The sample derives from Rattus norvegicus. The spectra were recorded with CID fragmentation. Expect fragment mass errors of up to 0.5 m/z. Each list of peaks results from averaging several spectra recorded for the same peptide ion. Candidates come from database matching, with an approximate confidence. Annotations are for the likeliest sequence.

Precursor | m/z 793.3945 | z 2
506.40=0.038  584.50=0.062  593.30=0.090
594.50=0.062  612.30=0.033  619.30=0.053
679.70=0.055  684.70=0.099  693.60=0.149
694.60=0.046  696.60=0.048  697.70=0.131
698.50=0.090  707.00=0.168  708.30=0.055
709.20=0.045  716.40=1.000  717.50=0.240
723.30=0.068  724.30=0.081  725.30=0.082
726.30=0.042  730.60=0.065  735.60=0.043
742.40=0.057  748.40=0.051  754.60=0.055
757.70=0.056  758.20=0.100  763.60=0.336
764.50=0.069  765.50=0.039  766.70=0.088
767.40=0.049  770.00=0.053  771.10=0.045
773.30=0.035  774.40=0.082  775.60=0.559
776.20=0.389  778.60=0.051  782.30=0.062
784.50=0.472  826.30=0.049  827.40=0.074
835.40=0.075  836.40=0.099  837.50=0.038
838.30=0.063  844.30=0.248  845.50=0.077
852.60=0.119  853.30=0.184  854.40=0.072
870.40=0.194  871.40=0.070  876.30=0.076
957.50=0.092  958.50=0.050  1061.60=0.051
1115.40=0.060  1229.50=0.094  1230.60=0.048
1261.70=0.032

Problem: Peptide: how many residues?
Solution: Peptide length = 14 residues.

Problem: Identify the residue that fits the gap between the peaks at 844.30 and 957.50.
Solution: Gap 113.20: leucine or isoleucine (L/I), residue mass 113.08.

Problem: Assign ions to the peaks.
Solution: y5 619.30, y6 +P 716.40, y7 +Q 844.30, y8 +L 957.50, y10 +GT 1115.40, y11 +N 1229.50, b7 742.40, b8 +Q 870.40, y7-H2O 826.30, y7-NH3 827.40, b6-NH3 612.30, b7-H2O 724.30, b7-NH3 725.30, b8-NH3 853.30, parent-H2O++ 784.50, y6 13C 717.50, b7-NH3 13C 726.30, b8-NH3 13C 854.40, b8 13C 871.40, y8 13C 958.50, y11 13C 1230.60

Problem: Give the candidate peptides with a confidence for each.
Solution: NLENGTLQPSDLER
Confidence in the match: very strong, 99%

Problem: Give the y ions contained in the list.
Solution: y5, y6, y7, y8, y10 and y11.

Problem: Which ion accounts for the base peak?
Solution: Peak m/z 716.40 -> y6: the last 6 residues (PSDLER), charge 1+.